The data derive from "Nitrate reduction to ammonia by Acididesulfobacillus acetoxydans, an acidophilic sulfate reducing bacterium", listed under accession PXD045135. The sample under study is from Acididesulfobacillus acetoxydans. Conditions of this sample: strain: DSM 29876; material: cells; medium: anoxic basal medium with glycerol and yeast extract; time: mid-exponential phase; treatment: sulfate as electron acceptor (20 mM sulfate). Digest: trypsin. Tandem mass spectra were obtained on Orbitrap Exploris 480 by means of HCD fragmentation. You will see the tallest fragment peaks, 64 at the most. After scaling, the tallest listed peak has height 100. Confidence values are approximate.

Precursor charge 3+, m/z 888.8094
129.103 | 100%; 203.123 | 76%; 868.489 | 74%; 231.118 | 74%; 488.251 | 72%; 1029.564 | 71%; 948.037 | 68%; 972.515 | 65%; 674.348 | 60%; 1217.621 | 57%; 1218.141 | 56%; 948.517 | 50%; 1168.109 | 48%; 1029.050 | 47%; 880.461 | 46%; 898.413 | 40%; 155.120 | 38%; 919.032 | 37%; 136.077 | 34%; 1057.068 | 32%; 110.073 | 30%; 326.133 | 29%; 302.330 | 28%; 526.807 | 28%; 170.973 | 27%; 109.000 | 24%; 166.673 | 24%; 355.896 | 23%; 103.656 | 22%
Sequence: VMVDYYGTPTPVKQLANLSVPESR
Chance of being right: 90%
Other candidates: none
PTMs: none
Molecular formula: C119H190N30O37S
Calculated mass: 2663.3629 Da
Taxon: Acididesulfobacillus acetoxydans
Neutral mass: 2663.406 Da
Residues whose order the peaks leave open: V1-M2, D4-Y5, Y6-T8, P9-L15, A16-L18, S19-V20, P21-R24
Labelled peaks: 136.077 [imm. Y]; 203.123 [a2+]; 231.118 [b2+]; 488.251 [y4+]; 674.348 [y6+]; 868.489 [y16++]; 972.515 [y9+]; 1029.050 [y19++]; 1168.109 [y21++]; 1217.621 [y22++]